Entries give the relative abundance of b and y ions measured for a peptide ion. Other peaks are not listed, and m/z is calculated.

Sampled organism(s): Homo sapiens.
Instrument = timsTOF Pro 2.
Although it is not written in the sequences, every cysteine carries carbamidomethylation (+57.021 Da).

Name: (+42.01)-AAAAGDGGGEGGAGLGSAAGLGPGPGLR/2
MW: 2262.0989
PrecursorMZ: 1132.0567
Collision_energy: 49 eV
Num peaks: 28
256.129 100 b(3)+
327.166 58 b(4)+
384.188 23 b(5)+
442.277 39 y(4)+
499.215 55 b(6)+
556.236 47 b(7)+
596.352 37 y(6)+
613.258 38 b(8)+
653.373 61 y(7)+
670.279 45 b(9)+
766.457 18 y(8)+
799.322 30 b(10)+
823.478 45 y(9)+
856.343 58 b(11)+
894.516 29 y(10)+
913.365 17 b(12)+
965.553 49 y(11)+
984.402 35 b(13)+
1041.423 41 b(14)+
1052.585 42 y(12)+
1109.606 63 y(13)+
1154.507 20 b(15)+
1279.712 35 y(15)+
1369.598 17 b(18)+
1407.770 43 y(17)+
1440.635 34 b(19)+
1464.792 33 y(18)+
1650.856 32 y(20)+

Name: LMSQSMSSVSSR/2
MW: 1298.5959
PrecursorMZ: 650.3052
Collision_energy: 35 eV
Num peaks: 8
245.132 62 b(2)+
535.283 62 y(5)+
622.315 100 y(6)+
753.356 90 y(7)+
840.388 55 y(8)+
968.447 52 y(9)+
1038.459 28 b(10)+
1055.479 78 y(10)+

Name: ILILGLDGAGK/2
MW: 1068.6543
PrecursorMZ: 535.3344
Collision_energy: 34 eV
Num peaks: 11
227.175 12 b(2)+
275.171 8 y(3)+
332.193 36 y(4)+
340.259 16 b(3)+
447.220 40 y(5)+
453.344 14 b(4)+
560.304 11 y(6)+
617.325 48 y(7)+
730.409 100 y(8)+
843.493 47 y(9)+
956.578 7 y(10)+

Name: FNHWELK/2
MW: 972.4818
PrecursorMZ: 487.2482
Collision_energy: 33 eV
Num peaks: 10
260.197 32 y(2)+
262.119 39 b(2)+
389.239 27 y(3)+
399.178 100 b(3)+
575.319 34 y(4)+
585.257 43 b(4)+
712.378 49 y(5)+
714.299 17 b(5)+
826.421 19 y(6)+
827.383 49 b(6)+

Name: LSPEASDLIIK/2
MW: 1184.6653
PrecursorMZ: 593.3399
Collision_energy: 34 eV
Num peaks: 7
373.281 90 y(3)+
585.288 75 b(6)+
601.392 100 y(5)+
688.424 100 y(6)+
759.461 44 y(7)+
888.504 32 y(8)+
985.556 14 y(9)+

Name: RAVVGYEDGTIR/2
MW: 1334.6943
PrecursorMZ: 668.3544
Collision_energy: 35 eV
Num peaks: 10
327.214 100 b(3)+
446.272 70 y(4)+
483.304 65 b(5)+
646.367 57 b(6)+
775.410 50 b(7)+
890.437 64 b(8)+
947.458 40 b(9)+
1048.506 27 b(10)+
1108.563 35 y(10)+
1161.590 46 b(11)+